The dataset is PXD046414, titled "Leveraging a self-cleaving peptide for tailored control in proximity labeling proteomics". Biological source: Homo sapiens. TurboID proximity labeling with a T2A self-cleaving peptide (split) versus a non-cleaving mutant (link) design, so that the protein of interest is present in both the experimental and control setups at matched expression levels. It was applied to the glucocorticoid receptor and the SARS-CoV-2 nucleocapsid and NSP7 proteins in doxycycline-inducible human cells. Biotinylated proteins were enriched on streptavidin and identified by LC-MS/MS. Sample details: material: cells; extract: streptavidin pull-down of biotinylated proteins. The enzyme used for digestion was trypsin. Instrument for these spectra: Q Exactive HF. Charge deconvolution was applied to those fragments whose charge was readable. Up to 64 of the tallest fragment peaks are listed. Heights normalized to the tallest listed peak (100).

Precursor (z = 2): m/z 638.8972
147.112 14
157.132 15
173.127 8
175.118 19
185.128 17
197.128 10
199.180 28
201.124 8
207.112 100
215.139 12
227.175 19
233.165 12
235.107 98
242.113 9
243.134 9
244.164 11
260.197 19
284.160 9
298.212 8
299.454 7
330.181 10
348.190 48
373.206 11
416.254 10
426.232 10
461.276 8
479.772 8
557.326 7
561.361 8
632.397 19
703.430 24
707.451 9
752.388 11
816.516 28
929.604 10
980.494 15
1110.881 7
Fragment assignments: 147.112 y1 +K; 260.197 y2 +L; 561.361 y5 +STL; 632.397 y6 +A; 703.430 y7 +A; 816.516 y8 +L; 929.604 y9 +L; 235.107 b2 +SF; 348.190 b3 +L; 461.276 b4 +L; 330.181 b3-18; 207.112 a2; 157.132 int. LA-28; 185.128 int. LA; 197.128 int. TL-18; 199.180 int. LL-28; 215.139 int. TL; 227.175 int. LL; 298.212 int. LLA; 373.206 int. ASTL
First choice: SFLLLAASTLLK
ID confidence: 99%
Runners-up: none close
Chemical formula: C61H105N13O16 | Theoretical neutral mass: 1275.7802 Da | Mass error: -0.3 ppm | Share of listed intensity explained: 75% | Cleavages seen: 8 of 11 | Protein match: Ubiquitin carboxyl-terminal hydrolase 34 (USP34, Q70CQ2) | Protein positions: 1694-1705 | Taxon: Homo sapiens | Precursor neutral mass: 1275.780 Da | Stretches of unproven order: S1-F2, S8-L10